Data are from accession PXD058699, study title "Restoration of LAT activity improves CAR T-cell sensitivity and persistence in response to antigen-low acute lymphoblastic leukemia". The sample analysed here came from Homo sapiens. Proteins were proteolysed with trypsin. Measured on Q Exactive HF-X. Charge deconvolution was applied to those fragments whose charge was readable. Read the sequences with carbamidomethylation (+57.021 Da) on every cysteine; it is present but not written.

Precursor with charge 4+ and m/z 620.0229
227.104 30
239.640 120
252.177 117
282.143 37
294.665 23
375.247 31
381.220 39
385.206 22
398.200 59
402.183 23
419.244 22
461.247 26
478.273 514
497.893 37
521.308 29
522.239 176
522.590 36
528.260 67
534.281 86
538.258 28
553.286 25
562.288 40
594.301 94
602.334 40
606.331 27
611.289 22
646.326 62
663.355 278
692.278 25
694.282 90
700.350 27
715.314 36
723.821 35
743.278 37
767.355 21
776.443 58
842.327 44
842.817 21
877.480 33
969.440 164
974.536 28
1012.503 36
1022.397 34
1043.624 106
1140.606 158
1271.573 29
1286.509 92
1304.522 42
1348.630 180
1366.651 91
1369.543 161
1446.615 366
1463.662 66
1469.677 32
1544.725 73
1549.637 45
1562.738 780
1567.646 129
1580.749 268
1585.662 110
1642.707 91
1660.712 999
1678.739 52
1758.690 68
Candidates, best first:
- SS(+79.97)PVNNHHS(+79.97)PGQTPTLGQPEAR(+6.02)	0.50
- S(+79.97)SPVNNHHS(+79.97)PGQTPTLGQPEAR(+6.02)	0.20
- S(+79.97)S(+79.97)PVNNHHSPGQTPTLGQPEAR(+6.02)	0.10
- SS(+79.97)PVNNHHSPGQT(+79.97)PTLGQPEAR(+6.02)	0.10
The doubt is over which residue is modified.
Interpreted peaks, assuming the first: {"239.640": "y4²⁺", "252.177": "y2", "294.665": "y5-H2O²⁺", "381.220": "y3", "461.247": "y4-NH3", "478.273": "y4", "602.334": "y11²⁺", "606.331": "y5", "646.326": "y6-NH3", "663.355": "y6", "743.278": "b13-H2O²⁺", "776.443": "y7", "842.327": "b15-H2O²⁺", "842.817": "b15-NH3²⁺", "877.480": "y8", "974.536": "y9", "1022.397": "b9-H3PO4", "1304.522": "b12-H3PO4"}